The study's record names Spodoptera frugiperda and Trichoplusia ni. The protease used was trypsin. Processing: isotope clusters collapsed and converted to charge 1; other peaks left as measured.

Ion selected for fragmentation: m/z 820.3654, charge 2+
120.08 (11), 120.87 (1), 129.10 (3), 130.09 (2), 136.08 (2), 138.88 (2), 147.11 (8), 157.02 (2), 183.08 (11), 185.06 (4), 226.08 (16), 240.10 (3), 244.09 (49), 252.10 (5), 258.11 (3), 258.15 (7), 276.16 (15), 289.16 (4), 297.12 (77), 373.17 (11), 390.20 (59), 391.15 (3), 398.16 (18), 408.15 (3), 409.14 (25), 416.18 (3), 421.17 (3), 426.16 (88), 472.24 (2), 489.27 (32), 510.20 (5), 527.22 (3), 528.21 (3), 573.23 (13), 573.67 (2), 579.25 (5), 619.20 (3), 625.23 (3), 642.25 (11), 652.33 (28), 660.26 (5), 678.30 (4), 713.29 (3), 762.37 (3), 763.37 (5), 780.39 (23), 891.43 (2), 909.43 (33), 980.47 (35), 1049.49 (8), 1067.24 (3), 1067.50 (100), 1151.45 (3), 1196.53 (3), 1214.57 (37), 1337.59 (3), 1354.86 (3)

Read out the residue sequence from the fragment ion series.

The uncharged mass of the precursor at m/z 820.3654 (2+) is 1638.716 Da.

y series, read from the C-terminus, starting from water plus a proton (19.018):
y1 147.11: +128.09 = K
y2 276.16: +129.05 = E
y3 390.20: +114.04 = N
y4 489.27: +99.07 = V
y5 652.33: +163.06 = Y
y6 780.39: +128.06 = Q
y7 909.43: +129.04 = E
y8 980.47: +71.04 = A
y9 1067.50: +87.03 = S
y10 1214.57: +147.07 = F
MH+ minus the last y ion: 425.15 = a gap that this step does not resolve

b-ion ladder, read starting at the N-terminus, from a single proton (1.007):
b? 183.08: +182.07 = a gap that this step does not resolve
b? 297.12: +114.04 = N
b? 426.16: +129.04 = E
b? 573.23: +147.07 = F
b? 660.26: +87.03 = S

These singly charged ions give only part of the sequence: [gap 182.07]NEFSAEQYVNEK.

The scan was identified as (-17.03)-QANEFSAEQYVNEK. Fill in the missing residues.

Gap 182.07 -> (-17.03)-QA (182.069)
Total: 1638.716 Da calculated, 1638.716 Da from the precursor.

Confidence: confident, 99%
Peak annotations: 120.08 is imm F, 129.10 is y1-18, 130.09 is y1-17, 136.08 is imm Y, 147.11 is y1, 183.08 is b2, 226.08 is internal-NE-18, 240.10 is internal-EQ-18, 244.09 is internal-NE, 258.11 is internal-EQ, 258.15 is y2-18, 276.16 is y2, 297.12 is b3, 373.17 is y3-17, 390.20 is y3, 398.16 is a4, 408.15 is b4-18, 409.14 is b4-17, 416.18 is internal-SAEQ, 421.17 is internal-EQY, 426.16 is b4, 472.24 is y4-17, 489.27 is y4, 573.23 is b5, 642.25 is b6-18, 652.33 is y5, 660.26 is b6, 713.29 is b7-18, 763.37 is y6-17, 780.39 is y6, 891.43 is y7-18, 909.43 is y7, 980.47 is y8, 1049.49 is y9-18, 1067.50 is y9, 1214.57 is y10